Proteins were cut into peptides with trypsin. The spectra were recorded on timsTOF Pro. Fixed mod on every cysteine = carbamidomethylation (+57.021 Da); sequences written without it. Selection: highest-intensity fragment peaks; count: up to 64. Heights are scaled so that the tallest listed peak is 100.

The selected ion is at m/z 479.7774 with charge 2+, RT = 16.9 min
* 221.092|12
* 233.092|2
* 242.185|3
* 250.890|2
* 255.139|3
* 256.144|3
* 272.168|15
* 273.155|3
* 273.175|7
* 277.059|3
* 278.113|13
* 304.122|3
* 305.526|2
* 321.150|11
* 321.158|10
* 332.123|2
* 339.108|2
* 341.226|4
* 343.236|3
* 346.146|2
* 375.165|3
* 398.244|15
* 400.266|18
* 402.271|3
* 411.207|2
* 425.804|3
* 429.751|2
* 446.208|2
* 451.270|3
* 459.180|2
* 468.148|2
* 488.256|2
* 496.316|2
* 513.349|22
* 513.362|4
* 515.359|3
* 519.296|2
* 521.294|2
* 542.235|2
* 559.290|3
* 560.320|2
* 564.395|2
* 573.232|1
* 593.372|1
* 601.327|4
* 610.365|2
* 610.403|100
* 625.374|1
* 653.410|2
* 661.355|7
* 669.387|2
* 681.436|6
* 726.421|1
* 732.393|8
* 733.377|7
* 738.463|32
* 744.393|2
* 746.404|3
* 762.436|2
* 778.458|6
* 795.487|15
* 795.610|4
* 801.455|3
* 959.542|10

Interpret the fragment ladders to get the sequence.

Precursor m/z 479.7774 at 2+ works out to 957.540 Da neutral mass.

Start at 19.018 (water plus a proton) and follow the y series from the C-terminus:
y2 272.168: +253.150 = possibly P + R
y3 400.266: +128.098 = K
y4 513.349: +113.083 = L/I
y5 610.403: +97.054 = P
y6 681.436: +71.033 = A
y7 738.463: +57.027 = G
y8 795.487: +57.024 = G
Spacing between the final y ion and MH+: 163.06 = Y

b-ion series, N-terminus onward, starting at 1.007 (a proton):
b2 221.092: +220.085 = possibly G + Y
b3 278.113: +57.021 = G
b5 446.208: +168.095 = possibly A + P
b6 559.290: +113.082 = L/I
Remainder from the last b ion to MH+ minus water: 381.25 = an unresolved gap

Putting the steps together: YGGAPLK<253.150>. This is not a full sequence. Each L may be isoleucine.

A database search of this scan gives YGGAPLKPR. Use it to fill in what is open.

- PR: calculated 253.154, observed 253.150
Whole peptide: calculated 957.540 Da, measured 957.540.

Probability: 0.99
Peak labels: y5 610.403 | y7 738.463 | y4 513.349 | y3 400.266 | y8 795.487 | y2 272.168 | y8 2+ 398.244 | b3 278.113 | b2 221.092 | y6 681.436 | y8-NH3 778.458 | y6 2+ 341.226 | int(LK) 242.185 | b6 559.290 | y4-NH3 496.316 | b5 446.208 | y5-NH3 593.372